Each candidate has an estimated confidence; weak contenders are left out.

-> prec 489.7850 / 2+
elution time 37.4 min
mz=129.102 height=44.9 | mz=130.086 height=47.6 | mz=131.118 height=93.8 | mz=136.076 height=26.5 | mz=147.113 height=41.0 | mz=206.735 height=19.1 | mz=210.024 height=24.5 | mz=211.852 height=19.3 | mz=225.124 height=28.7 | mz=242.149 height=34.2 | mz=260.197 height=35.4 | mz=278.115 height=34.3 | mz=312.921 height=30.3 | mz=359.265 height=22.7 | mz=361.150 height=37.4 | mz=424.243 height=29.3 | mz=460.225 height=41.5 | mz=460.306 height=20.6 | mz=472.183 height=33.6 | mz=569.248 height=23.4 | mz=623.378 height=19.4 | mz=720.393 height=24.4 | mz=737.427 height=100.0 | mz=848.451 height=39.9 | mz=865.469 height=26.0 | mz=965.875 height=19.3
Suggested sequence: LQNYTVLK
Confidence: confident, 99%
Mods: none
Chemical formula: C45H75N11O13
Theoretical neutral mass: 977.5546 Da
Mass error: +0.9 ppm
Residues the ladder does not order: none
Fragment matches:
y1 147.113
y2 260.197
y3 359.265
y4 460.306
y5 623.378
y6 737.427
y7 865.469
b2 242.149
y1-H2O 129.102
y1-NH3 130.086
y6-NH3 720.393
y7-NH3 848.451
y7-H2O++ 424.243
b2-NH3 225.124
internal-NY 278.115
immonium Y 136.076

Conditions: Digestion was done with trypsin. Recorded with HCD fragmentation (instrument: Q Exactive).